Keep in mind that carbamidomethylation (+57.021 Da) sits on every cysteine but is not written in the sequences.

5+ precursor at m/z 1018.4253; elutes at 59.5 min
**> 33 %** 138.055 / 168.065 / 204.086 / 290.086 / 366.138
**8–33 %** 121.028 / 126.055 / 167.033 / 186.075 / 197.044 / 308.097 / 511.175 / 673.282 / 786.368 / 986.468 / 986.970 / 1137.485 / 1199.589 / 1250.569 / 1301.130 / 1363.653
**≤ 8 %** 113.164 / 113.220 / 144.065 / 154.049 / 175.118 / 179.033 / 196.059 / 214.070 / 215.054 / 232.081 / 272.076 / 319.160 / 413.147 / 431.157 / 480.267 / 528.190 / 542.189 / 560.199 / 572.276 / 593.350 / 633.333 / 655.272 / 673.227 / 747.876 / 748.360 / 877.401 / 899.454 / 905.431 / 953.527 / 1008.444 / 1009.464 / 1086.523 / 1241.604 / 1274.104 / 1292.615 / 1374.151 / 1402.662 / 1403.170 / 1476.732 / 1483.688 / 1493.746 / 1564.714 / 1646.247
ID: N(+2689.91)ISEGFSGIPDNVDAAFALPAHR (high)
Elemental formula: C207H323N37O110
Calculated mass: 5087.0818 Da
Precursor error: +1.6 ppm
Share of listed intensity explained: 62%
Bonds covered: 5 of 22
From protein: Vitronectin (Vtn, P29788)
Precursor neutral mass: 5087.090 Da
Stretches of unproven order: N1-I9, P10-D14, A15-A18, P20-H22
Annotation: 175.118 = y1, 480.267 = y4, 593.350 = y5, 953.527 = y9, 1493.746 = y14, 905.431 = b9, 138.055 = ox HexNAc fragment, 144.065 = ox HexNAc fragment, 168.065 = ox HexNAc-2H2O, 186.075 = ox HexNAc-H2O, 204.086 = ox HexNAc, 290.086 = ox NeuGc-H2O, 308.097 = ox NeuGc, 366.138 = ox HexHexNAc, 528.190 = ox Hex2HexNAc, 1199.589 = Y0 2+, 1301.130 = Y1 2+, 1374.151 = Y1+Fuc 2+, 1402.662 = Y2 2+, 1483.688 = Y3 2+, 1564.714 = Y4 2+, 1403.170 = Y2 2+ iso1

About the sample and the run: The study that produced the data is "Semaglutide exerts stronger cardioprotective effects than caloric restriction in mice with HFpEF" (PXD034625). Source organism: Mus musculus. Conditions of this sample: material: blood plasma. Enzyme used for proteolysis: trypsin. The method of fragmentation was HCD.